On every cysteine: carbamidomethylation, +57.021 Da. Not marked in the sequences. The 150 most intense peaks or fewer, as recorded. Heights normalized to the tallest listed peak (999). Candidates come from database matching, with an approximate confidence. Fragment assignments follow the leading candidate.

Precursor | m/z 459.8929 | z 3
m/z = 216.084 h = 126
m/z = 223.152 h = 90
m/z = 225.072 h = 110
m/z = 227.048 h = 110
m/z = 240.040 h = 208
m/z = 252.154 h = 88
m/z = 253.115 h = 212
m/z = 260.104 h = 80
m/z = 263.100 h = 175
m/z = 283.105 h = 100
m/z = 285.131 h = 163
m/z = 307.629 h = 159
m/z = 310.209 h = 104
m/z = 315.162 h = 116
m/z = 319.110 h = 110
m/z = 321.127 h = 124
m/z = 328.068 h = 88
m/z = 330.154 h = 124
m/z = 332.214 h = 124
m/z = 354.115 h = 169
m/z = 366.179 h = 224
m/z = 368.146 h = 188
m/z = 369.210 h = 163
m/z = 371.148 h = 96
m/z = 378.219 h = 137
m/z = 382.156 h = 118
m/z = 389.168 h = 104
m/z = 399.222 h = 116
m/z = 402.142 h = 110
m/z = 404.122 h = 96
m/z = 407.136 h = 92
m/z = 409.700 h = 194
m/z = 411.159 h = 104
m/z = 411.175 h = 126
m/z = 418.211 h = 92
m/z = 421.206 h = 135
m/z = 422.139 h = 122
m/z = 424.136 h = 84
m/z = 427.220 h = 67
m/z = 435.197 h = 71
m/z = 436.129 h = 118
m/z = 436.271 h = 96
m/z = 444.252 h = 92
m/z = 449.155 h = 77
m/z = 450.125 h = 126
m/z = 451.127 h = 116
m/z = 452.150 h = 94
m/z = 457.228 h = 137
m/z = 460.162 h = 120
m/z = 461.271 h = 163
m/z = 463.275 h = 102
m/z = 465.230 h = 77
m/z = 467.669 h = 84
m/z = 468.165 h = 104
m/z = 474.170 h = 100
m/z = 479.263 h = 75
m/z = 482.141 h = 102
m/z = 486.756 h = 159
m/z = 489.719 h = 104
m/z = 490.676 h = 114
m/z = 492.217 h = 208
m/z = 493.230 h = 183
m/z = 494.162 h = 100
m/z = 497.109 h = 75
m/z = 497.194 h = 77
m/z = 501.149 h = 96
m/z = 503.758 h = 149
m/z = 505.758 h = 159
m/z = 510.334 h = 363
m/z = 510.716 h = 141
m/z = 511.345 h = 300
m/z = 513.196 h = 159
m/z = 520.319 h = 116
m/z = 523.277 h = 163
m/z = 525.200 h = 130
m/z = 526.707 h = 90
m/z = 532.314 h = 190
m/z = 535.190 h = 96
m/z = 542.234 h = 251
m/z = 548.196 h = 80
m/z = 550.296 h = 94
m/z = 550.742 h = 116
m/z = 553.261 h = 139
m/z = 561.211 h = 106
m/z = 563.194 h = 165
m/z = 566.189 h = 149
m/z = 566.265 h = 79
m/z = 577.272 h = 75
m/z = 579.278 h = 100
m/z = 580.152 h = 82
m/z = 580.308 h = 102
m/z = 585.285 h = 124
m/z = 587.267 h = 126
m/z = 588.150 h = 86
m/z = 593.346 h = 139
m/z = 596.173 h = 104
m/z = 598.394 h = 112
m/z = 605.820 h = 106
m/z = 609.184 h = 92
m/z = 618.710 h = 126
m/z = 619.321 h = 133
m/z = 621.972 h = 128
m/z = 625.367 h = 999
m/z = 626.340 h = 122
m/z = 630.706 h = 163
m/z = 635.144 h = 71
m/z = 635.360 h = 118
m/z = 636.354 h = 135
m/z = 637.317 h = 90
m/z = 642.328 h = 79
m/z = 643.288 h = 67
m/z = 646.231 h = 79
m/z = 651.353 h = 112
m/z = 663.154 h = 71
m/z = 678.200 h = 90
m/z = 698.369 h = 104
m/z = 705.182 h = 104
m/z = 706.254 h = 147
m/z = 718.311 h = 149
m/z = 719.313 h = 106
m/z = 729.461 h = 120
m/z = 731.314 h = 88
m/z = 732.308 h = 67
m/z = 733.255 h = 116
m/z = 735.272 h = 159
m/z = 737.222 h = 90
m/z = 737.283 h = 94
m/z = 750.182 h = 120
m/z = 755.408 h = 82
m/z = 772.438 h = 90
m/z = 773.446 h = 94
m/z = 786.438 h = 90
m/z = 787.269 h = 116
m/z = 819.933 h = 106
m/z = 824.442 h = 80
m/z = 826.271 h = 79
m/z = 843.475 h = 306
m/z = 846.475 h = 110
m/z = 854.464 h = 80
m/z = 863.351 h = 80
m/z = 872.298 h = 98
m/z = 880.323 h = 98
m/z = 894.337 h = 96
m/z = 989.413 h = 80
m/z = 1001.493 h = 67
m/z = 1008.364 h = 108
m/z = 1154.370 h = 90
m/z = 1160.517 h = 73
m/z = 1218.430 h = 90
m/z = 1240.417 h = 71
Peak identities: 510.334 -> y4, 625.367 -> y5, 772.438 -> y6, 843.475 -> y7, 535.190 -> b4, 755.408 -> y6-NH3, 486.756 -> y8-H2O++, 550.742 -> b9-H2O++
Shortlist:
1. NICM[+15.9949]AFDLHLK, probability 85%
2. other, probability 15%
Monoisotopic mass: 1376.6581 Da; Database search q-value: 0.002; Neutral mass: 1376.657 Da

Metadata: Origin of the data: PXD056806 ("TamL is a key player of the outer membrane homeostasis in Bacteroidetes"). Organism: Flavobacterium johnsoniae. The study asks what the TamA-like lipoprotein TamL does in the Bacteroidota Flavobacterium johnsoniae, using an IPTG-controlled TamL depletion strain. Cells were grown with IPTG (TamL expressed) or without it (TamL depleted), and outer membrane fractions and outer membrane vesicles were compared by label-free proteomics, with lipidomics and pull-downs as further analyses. Sample details: medium: CYE medium. Protease for the digest: trypsin. Acquisition instrument: timsTOF Pro.